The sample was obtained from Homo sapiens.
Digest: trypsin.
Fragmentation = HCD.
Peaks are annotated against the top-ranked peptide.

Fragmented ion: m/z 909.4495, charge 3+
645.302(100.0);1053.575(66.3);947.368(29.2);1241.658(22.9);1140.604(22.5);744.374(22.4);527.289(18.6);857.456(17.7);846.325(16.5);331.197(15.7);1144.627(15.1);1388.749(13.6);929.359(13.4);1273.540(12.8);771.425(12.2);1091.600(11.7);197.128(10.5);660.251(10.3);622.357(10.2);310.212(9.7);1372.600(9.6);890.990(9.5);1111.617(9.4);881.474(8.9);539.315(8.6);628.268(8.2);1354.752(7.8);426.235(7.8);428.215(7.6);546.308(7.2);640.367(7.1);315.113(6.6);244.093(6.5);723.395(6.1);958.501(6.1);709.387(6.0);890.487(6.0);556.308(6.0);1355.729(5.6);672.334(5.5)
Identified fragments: y3 +PSK = 331.197; y6 +PGC(+57.02) = 645.302; y7 +V = 744.374; y8 +L = 857.456; y10 +PV = 1053.575; y10^2+ = 527.289; y11 +S = 1140.604; y12 +T = 1241.658; y13 +L = 1354.752; y18^2+ = 890.487; b6 = 660.251; b7 +W = 846.325; b8 +T = 947.368; b12 = 1273.540; b13 +V = 1372.600; y6-17 = 628.268; y18-18^2+ = 881.474; b8-18 = 929.359; internal-PV = 197.128; internal-QD = 244.093; internal-PVL = 310.212; internal-PGC(+57.02) = 315.113; internal-PGTAV = 426.235; internal-PGTAVL = 539.315; y18^2+ isotope = 890.990
Proposed sequence: ADTQDEWTPGTAVLTSPVLVPGC(+57.02)PSK (90%)
Error: -0.1 ppm; Share of listed intensity explained: 78%; Cleavages seen: 12 of 25; Species: Homo sapiens